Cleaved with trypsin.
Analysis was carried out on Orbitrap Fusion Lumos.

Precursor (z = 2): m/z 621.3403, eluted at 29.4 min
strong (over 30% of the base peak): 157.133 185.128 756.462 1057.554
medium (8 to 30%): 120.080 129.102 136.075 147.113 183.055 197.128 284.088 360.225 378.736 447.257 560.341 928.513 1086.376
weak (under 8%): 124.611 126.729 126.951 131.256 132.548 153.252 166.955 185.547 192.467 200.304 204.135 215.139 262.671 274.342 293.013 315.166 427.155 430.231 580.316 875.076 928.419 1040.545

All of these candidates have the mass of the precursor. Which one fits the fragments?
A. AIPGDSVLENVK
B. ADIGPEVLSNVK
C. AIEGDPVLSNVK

Candidate C.

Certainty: 0.99
Identified fragments: 129.102 y(1)-H2O, 147.113 y(1), 157.133 a(2), 185.128 b(2), 197.128 int. PV, 315.166 int. LSN, 360.225 y(3), 378.736 y(7)++, 430.231 y(4)-NH3, 447.257 y(4), 560.341 y(5), 756.462 y(7), 928.513 y(9), 1057.554 y(10)